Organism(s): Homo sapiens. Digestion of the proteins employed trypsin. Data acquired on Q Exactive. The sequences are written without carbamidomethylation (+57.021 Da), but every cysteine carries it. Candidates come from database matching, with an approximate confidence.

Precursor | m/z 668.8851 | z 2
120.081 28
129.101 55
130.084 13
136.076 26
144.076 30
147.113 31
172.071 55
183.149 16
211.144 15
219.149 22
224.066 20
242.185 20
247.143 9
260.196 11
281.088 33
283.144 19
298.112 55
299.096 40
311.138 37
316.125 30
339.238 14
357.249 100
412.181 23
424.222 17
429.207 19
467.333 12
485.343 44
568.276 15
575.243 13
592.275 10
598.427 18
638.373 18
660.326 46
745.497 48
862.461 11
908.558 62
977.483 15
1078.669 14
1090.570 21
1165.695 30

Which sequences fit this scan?
[Carbamyl]-QSGLYFIKPLK (probable, 85%)

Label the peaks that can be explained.
120.081	immonium F
129.101	y_1-H2O
130.084	y_1-NH3
136.076	immonium Y
144.076	a_1
147.113	y_1
172.071	b_1
183.149	int. PL-CO
211.144	int. PL
242.185	y_2-H2O
260.196	y_2
283.144	int. YF-CO
298.112	b_3-H2O
299.096	b_3-NH3
311.138	int. YF
316.125	b_3
339.238	y_3-H2O
357.249	y_3
412.181	b_4-NH3
424.222	int. LYF
429.207	b_4
467.333	y_4-H2O
485.343	y_4
575.243	b_5-NH3
592.275	b_5
598.427	y_5
745.497	y_6
908.558	y_7
1078.669	y_9
1165.695	y_10

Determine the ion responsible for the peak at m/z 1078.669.
Peak m/z 1078.669 -> y_9: the last 9 residues (GLYFIKPLK), charge 1+.

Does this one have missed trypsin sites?
Zero.